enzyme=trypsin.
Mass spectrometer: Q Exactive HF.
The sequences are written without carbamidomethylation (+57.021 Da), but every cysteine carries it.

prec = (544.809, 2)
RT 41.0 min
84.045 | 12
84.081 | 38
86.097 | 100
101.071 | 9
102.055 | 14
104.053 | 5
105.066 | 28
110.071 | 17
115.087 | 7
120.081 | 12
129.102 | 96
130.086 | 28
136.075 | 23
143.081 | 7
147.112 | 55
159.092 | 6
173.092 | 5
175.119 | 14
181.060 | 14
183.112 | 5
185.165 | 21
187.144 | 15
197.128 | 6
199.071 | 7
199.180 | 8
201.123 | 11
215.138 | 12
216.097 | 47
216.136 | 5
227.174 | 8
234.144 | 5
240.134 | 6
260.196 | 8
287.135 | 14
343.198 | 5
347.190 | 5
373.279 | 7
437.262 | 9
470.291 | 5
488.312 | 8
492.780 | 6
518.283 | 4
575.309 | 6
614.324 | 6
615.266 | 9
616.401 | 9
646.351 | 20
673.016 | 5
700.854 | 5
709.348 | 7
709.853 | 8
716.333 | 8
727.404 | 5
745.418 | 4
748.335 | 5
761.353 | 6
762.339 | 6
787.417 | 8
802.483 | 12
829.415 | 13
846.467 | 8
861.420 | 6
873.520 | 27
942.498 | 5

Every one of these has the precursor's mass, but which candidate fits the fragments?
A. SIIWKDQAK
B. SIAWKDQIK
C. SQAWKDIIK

Best fit: C
Totals of matched b and y ions: 3 for A, 5 for B and 13 for C.

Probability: 0.99
Fragment annotation: 147.112 = y1 | 260.196 = y2 | 373.279 = y3 | 488.312 = y4 | 616.401 = y5 | 802.483 = y6 | 873.520 = y7 | 437.262 = y7(2+) | 216.097 = b2 | 287.135 = b3 | 716.333 = b6 | 829.415 = b7 | 942.498 = b8 | 129.102 = y1-H2O | 130.086 = y1-NH3 | 470.291 = y4-H2O | 492.780 = y8-NH3(2+) | 199.071 = b2-NH3 | 199.180 = internal II-CO | 227.174 = internal II | 84.045 = Q-NH3 immonium | 84.081 = K-NH3 immonium | 86.097 = L/I immonium | 101.071 = Q immonium | 159.092 = W immonium